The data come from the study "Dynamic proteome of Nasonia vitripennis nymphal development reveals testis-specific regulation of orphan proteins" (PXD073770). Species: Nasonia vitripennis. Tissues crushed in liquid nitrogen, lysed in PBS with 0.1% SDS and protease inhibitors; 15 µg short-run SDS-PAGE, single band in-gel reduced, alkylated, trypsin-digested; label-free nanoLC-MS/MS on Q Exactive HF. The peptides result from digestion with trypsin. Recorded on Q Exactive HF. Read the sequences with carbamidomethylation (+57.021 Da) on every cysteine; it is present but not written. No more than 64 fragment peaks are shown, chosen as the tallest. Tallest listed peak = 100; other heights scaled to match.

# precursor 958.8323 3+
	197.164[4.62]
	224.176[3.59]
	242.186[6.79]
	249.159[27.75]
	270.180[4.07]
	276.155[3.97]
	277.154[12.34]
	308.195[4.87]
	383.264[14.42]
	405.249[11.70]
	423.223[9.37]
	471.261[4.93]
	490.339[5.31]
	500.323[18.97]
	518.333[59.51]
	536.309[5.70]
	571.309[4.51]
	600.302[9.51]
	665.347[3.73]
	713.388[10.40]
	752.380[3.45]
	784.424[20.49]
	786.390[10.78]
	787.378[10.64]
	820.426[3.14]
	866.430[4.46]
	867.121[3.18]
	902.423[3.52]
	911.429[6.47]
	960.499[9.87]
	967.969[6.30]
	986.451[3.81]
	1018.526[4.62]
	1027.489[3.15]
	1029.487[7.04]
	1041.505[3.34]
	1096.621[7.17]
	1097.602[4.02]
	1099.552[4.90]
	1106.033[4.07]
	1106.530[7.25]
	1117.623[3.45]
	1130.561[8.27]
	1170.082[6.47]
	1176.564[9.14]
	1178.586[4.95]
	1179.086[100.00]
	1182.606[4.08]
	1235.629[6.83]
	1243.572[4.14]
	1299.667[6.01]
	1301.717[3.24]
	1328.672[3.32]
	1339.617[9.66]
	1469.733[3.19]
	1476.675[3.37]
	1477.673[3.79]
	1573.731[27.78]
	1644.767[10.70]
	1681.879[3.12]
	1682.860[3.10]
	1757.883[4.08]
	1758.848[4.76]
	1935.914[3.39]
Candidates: {"YIKLPPLYEIAPHYFYNSELFEK": 0.99}
Mods: none | Formula: C142H200N28O36 | Precursor error: +2.5 ppm | Explained intensity: 70% | Backbone bonds with an ion: 17 of 22 | Source protein: Uncharacterized protein (100118565, A0A7M6UW47) | Protein positions: 155-177 | Measured neutral mass: 2873.475 Da
Peak labels:
y2: 276.155
y3: 423.223
y4: 536.309
y5: 665.347
y6: 752.380
y7: 866.430
y8: 1029.487
y9: 1176.564
y10: 1339.617
y11: 1476.675
y12: 1573.731
y12^2: 787.378
y13: 1644.767
y18^2: 1130.561
y19^2: 1179.086
y20^2: 1235.629
y21^2: 1299.667
b2: 277.154
b3: 405.249
b4: 518.333
b5^2: 308.195
b9: 1117.623
b19^2: 1170.082
b4-H2O: 500.323
b14-NH3: 1681.879
a2: 249.159
a4: 490.339
internal IK: 242.186
internal PPLY: 471.261
internal PPLYE: 600.302
internal PPLYEI: 713.388
y11 isotope: 1477.673